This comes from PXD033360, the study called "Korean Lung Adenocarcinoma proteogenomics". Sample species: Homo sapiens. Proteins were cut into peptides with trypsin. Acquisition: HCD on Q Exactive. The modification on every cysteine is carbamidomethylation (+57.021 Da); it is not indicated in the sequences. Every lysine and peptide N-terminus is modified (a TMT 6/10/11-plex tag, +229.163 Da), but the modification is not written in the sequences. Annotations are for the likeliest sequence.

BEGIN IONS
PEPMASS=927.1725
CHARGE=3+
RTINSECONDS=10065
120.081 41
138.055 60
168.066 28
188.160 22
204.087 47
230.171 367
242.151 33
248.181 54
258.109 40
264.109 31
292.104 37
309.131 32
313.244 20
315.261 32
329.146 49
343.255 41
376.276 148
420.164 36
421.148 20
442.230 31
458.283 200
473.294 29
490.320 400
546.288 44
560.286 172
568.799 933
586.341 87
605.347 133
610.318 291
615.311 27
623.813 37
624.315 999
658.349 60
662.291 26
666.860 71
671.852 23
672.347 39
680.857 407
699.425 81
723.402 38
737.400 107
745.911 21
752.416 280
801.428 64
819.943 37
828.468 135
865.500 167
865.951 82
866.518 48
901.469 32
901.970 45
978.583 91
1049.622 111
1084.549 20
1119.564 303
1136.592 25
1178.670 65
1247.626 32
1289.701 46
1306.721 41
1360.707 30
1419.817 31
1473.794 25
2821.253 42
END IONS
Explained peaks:
120.081,imm F
230.171,whole tag
242.151,internal-QL
258.109,internal-QE
292.104,internal-GD[Dehydrated]H
315.261,a1
329.146,internal-QEA
343.255,b1
376.276,y1
420.164,internal-GD[Dehydrated]HQ
421.148,internal-EGD[Dehydrated]H
442.230,internal-IQEA
458.283,b2
473.294,y2-NH3
490.320,y2
560.286,b8^2
586.341,b3
605.347,y3
615.311,b9-H2O^2
624.315,b9^2
671.852,b10-H2O^2
672.347,b10-NH3^2
680.857,b10^2
699.425,b4
737.400,b11^2
752.416,y4
801.428,b12^2
828.468,b5
865.500,y5
865.951,b13^2
901.469,b14^2
901.970,b14^2 isotope
978.583,y6
1049.622,y7
1119.564,b8
1136.592,b18-H2O^2
1178.670,y8
1247.626,b9
1289.701,y9-NH3
1306.721,y9
1360.707,b10
1419.817,y10
1473.794,b11
Putative IDs:
#1 IDQLEGD[Dehydrated]HQLIQEALIFDNK	85%
#2 other	15%
Chemical formula: C119[13C]8H201N29[15N]2O38
Theoretical neutral mass: 2778.4958 Da
Precursor error: -0.0 ppm
Backbone bonds with an ion: 17 of 19
Source protein: Alpha-actinin-1 (ACTN1, P12814)
Residues: 685-704
Protein's organism: Homo sapiens
Order taken from the database: G6-H8